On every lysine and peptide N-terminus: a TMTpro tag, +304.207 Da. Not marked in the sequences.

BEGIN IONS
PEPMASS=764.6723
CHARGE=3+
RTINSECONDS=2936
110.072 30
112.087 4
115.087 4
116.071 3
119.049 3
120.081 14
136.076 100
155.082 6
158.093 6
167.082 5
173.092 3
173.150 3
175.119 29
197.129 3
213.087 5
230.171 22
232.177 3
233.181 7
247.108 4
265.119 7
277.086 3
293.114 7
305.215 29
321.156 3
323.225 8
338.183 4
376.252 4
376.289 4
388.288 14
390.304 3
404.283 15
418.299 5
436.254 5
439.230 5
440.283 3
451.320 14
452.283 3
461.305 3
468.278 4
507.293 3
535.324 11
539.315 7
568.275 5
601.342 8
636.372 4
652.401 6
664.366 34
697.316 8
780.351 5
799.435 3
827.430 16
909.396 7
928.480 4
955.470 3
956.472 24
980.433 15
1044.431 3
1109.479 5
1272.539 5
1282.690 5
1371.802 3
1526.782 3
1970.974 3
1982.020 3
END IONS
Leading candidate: VMEYEYEAEM(ox)EETYR (confidence 0.99)
PTMs: oxidation on M10
Calculated mass: 2290.9935 Da
Intensity explained: 63%
From protein: YLP motif-containing protein 1 (YLPM1, P49750)
Protein's organism: Homo sapiens
Observed mass: 2290.995 Da
Residues whose order the peaks leave open: Y6-E7, A8-M10
Matched peaks:
y1	175.119
y2	338.183
y3	439.230
y4	568.275
y5	697.316
y8	1044.431
b1	404.283
b2	535.324
b3	664.366
b4	827.430
b5	956.472
y1-NH3	158.093
y2-NH3	321.156
y6-CH4SO	780.351
y7-CH4SO	909.396
y8-CH4SO	980.433
y9-CH4SO	1109.479
y10-CH4SO	1272.539
a1	376.289
a3	636.372
a4	799.435
a5	928.480
int(TY-H2O)	247.108
int(TY)	265.119
int(EM(ox))	277.086
int(EY)	293.114
R-NH3 immonium	112.087
Y immonium	136.076
tag ion	305.215

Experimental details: This one is from Homo sapiens. Sample details: strain: LNCaP; material: nuclear lysate. Enzyme: trypsin. The measurements used Orbitrap Exploris 480 as the mass spectrometer and HCD for fragmentation.